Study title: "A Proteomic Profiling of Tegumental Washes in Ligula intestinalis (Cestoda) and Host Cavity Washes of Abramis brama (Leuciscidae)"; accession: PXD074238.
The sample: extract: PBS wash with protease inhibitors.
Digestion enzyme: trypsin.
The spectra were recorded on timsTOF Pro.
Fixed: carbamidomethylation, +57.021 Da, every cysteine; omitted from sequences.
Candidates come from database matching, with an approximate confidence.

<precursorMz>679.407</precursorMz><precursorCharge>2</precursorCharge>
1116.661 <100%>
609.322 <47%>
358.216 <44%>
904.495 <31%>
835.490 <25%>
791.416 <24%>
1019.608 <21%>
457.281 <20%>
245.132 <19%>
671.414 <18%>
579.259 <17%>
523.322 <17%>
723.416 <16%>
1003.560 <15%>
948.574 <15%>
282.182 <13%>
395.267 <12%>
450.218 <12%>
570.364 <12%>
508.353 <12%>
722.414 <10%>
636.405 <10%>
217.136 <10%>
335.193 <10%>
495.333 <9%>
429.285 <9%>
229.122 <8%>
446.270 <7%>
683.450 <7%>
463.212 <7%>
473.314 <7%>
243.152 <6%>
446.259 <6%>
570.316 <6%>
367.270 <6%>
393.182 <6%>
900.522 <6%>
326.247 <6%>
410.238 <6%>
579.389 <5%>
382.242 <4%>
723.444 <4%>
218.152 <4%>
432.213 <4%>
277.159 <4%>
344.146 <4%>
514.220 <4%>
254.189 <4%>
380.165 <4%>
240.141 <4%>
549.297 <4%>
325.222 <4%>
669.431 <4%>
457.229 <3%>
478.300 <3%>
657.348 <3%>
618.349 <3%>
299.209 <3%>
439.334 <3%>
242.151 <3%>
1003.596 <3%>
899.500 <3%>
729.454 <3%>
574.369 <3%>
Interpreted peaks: 446.259 = y4; 609.322 = y5 +Y; 835.490 = y7 +LL; 948.574 = y8 +L; 1019.608 = y9 +A; 1116.661 = y10 +P; 242.151 = b3 +IGA; 410.238 = b5 +PA; 523.322 = b6 +L; 636.405 = b7 +L; 382.242 = a5; 282.182 = PAL internal; 395.267 = PALL internal; 671.414 = PALLLY internal
Possible identities:
1. IGAPALLLYIDAK, 0.99
Modifications: none; Chemical formula: C65H108N14O17; Calculated mass: 1356.8017 Da; Matched intensity: 41%; Observed mass: 1356.799 Da